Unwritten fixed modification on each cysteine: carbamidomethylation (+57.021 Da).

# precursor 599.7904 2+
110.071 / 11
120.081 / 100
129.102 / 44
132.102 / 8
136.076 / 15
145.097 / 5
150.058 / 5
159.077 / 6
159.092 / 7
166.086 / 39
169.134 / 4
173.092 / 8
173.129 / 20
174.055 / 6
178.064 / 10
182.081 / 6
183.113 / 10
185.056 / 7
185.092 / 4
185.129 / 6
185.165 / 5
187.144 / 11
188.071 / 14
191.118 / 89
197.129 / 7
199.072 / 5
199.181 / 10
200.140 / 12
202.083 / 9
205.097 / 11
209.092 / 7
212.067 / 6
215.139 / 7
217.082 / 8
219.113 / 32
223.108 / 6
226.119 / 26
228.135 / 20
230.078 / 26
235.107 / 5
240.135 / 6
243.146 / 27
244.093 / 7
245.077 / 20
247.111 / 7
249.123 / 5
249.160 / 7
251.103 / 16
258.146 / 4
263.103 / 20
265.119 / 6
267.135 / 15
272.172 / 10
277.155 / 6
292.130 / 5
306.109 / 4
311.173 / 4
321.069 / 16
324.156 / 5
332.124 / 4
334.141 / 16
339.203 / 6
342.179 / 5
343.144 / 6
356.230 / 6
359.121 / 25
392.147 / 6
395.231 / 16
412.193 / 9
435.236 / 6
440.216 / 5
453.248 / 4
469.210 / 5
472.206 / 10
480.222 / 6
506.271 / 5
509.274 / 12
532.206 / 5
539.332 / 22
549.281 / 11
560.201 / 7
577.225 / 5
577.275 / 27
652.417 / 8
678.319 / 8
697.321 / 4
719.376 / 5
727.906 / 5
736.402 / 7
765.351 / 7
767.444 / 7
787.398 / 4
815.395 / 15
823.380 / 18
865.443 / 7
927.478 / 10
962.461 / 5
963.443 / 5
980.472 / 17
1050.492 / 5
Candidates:
  AFDENLNKTF (confident)
Chemical formula: C54H79N13O18; Calculated monoisotopic mass: 1197.5666 Da; Mass error: -0.3 ppm; Bonds covered: 8 of 9; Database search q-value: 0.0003; From protein: Nucleolar protein 9 (CELE_ZK792.5, Q23591); Location: 312-321; Protein's organism: Caenorhabditis elegans; Order taken from the database: A1-F2
Matched peaks: 120.08 [immonium F], 166.09 [y1], 191.12 [a2], 219.11 [b2], 249.12 [y2-H2O], 267.14 [y2], 334.14 [b3], 342.18 [internal NLN], 356.23 [internal LNK], 359.12 [internal DEN], 392.15 [internal FDE], 395.23 [y3], 472.21 [internal DENL], 509.27 [y4], 560.20 [b5-NH3], 577.23 [b5], 719.38 [y6-NH3], 736.40 [y6], 865.44 [y7], 962.46 [y8-H2O], 963.44 [y8-NH3], 980.47 [y8]

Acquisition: Species: Caenorhabditis elegans. Proteolysis was carried out with chymotrypsin.